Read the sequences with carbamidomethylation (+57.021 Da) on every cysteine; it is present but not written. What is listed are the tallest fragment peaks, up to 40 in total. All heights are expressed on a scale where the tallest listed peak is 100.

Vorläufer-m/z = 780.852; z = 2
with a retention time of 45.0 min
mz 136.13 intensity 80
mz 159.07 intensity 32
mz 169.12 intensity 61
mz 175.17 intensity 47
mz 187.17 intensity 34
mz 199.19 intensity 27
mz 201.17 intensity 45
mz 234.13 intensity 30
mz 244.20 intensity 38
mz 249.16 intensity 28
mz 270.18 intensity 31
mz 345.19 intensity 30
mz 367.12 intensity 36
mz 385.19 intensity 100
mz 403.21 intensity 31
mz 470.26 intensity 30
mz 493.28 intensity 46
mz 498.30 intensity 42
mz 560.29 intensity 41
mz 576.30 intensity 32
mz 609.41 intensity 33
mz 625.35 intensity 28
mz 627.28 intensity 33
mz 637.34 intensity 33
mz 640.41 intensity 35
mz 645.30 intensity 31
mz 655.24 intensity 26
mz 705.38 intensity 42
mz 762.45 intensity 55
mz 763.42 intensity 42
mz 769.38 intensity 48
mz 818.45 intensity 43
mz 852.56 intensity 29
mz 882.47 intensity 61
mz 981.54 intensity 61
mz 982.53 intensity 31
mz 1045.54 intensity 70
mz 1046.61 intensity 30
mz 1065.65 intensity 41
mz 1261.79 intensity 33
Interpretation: EGTDLYLEM(ox)MQSK [strong, 95%]
Chemical formula: C65H105N15O25S2; Calculated monoisotopic mass: 1559.6847 Da; Source protein: ATP synthase subunit beta, mitochondrial (Tb427.03.1380, Q9GPE9); Measured neutral mass: 1559.689 Da; Stretches of unproven order: E1-G2, M10-Q11, S12-K13
Fragment assignments: b4-H2O or y6(2+) (385.19) | Imm-Y (136.13) | y8 (1045.54) | y7 (882.47) | b2-H2O (169.12) | y6 (769.38) | y4 (493.28) | b5-H2O (498.30) | y5 (640.41) | b2 (187.17) | y10(2+) (637.34) | a2 (159.07) | b4 (403.21) | b3-H2O (270.18) | y8+i (1046.61) | y3-NH3 (345.19) | y2 (234.13)

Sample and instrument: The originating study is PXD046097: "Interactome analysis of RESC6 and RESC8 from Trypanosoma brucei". Taxon: Trypanosoma brucei. Conditions of this sample: strain: procyclic form 29-13; material: mitochondrial extract; extract: streptavidin pulldown of biotinylated proteins; genotype: RESC8-TurboID, RESC14 RNAi. Enzyme used for proteolysis: trypsin. Spectra from Orbitrap Fusion Lumos, fragmentation method HCD. MS2 resolution: low (0.5 m/z tolerance).